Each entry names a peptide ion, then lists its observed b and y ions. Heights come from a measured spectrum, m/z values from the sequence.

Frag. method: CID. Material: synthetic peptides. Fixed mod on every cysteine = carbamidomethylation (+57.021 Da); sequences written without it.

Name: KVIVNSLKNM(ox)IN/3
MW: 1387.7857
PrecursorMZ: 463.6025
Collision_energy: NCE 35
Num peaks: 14
133.061 3 y1
246.145 2 y2
321.203 1 b6 2+
341.255 1 b3
377.745 4 b7 2+
393.180 2 y3
418.221 1 y7 2+
440.323 2 b4
441.792 4 b8 2+
572.331 11 b10 2+
628.873 100 b11 2+
635.318 7 y5
641.398 3 b6
754.482 1 b7

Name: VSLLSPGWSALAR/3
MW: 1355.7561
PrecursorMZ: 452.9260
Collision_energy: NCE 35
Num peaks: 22
175.119 13 y1
187.108 18 b2
215.642 10 y4 2+
246.156 54 y2
259.158 26 y5 2+
352.198 18 y6 2+
359.240 69 y3
380.709 18 y7 2+
413.276 5 b4
429.235 5 y8 2+
430.277 62 y4
472.751 8 y9 2+
500.308 8 b5
517.309 100 y5
529.293 5 y10 2+
585.835 21 y11 2+
597.361 26 b6
629.351 36 y12 2+
654.382 5 b7
703.389 3 y6
760.410 5 y7
840.461 5 b8

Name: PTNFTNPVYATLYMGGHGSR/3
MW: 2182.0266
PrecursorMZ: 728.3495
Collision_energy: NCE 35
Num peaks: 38
228.619 1 y4 2+
262.151 4 y2
313.151 7 b3
319.172 5 y3
351.161 3 y7 2+
432.693 7 y8 2+
456.231 5 y4
460.219 8 b4
489.235 6 y9 2+
513.253 10 y5
539.759 6 y10 2+
561.267 6 b5
570.274 31 y6
575.277 2 y11 2+
656.809 6 y12 2+
675.310 19 b6
701.315 31 y7
706.343 13 y13 2+
754.869 32 y14 2+
811.891 29 y15 2+
862.415 51 y16 2+
864.378 36 y8
871.431 10 b8
932.938 6 b17 2+
935.949 29 y17 2+
961.449 5 b18 2+
977.462 12 y9
992.970 100 y18 2+
1004.965 2 b19 2+
1034.494 9 b9
1043.494 29 y19 2+
1078.510 7 y10
1105.531 3 b10
1149.547 6 y11
1206.579 3 b11
1312.610 5 y12
1319.663 1 b12
1508.731 1 y14

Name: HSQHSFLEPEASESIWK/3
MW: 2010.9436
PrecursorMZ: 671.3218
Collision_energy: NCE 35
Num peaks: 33
245.611 1 b4 2+
289.128 3 b5 2+
333.192 4 y2
362.662 8 b6 2+
410.714 4 y7 2+
419.204 18 b7 2+
446.276 1 y3
475.235 14 y8 2+
483.725 76 b8 2+
490.216 5 b4
523.761 100 y9 2+
532.251 4 b9 2+
533.308 3 y4
577.248 3 b5
588.283 4 y10 2+
596.773 9 b10 2+
632.291 9 b11 2+
644.825 1 y11 2+
662.351 10 y5
724.316 4 b6
740.329 2 b13 2+
749.383 12 y6
820.420 12 y7
837.400 9 b7
840.387 3 b15 2+
894.434 1 y15 2+
933.426 6 b16 2+
937.950 3 y16 2+
949.463 5 y8
966.443 52 b8
1046.515 54 y9
1175.558 6 y10
1288.642 2 y11

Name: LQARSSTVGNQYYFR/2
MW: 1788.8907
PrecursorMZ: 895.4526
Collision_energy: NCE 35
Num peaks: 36
313.187 4 b3
322.187 11 y2
450.749 3 b9 2+
469.288 28 b4
474.222 3 y7 2+
485.251 15 y3
507.770 4 b10 2+
523.756 3 y8 2+
556.320 7 b5
571.799 11 b11 2+
574.280 6 y9 2+
617.796 3 y10 2+
643.352 10 b6
648.314 26 y4
653.331 10 b12 2+
661.312 6 y11 2+
734.863 4 b13 2+
739.363 22 y12 2+
744.400 19 b7
774.881 31 y13 2+
776.373 22 y5
808.397 11 b14 2+
838.911 19 y14 2+
843.468 39 b8
890.416 7 y6
900.490 6 b9
947.437 100 y7
1014.533 29 b10
1046.505 39 y8
1142.591 29 b11
1147.553 31 y9
1234.585 43 y10
1305.655 39 b12
1321.617 96 y11
1468.718 29 b13
1615.786 38 b14

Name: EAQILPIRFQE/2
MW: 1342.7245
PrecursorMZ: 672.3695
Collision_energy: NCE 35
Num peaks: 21
276.119 6 y2
329.146 13 b3
423.187 8 y3
442.230 57 b4
461.279 2 b8 2+
508.300 1 y8 2+
534.814 4 b9 2+
555.314 57 b5
572.330 3 y9 2+
579.289 18 y4
598.843 23 b10 2+
607.848 9 y10 2+
652.366 5 b6
692.373 1 y5
765.451 8 b7
789.425 100 y6
902.509 30 y7
921.552 16 b8
1015.594 5 y8
1068.620 6 b9
1196.679 4 b10

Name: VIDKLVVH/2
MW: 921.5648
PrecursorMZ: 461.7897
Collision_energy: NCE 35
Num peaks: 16
156.077 36 y1
213.160 18 b2
255.145 15 y2
298.200 4 y5 2+
328.187 9 b3
354.214 11 y3
355.713 22 y6 2+
412.255 39 y7 2+
456.282 2 b4
467.298 8 y4
569.366 8 b5
595.393 17 y5
668.434 17 b6
710.420 100 y6
767.503 52 b7
823.504 5 y7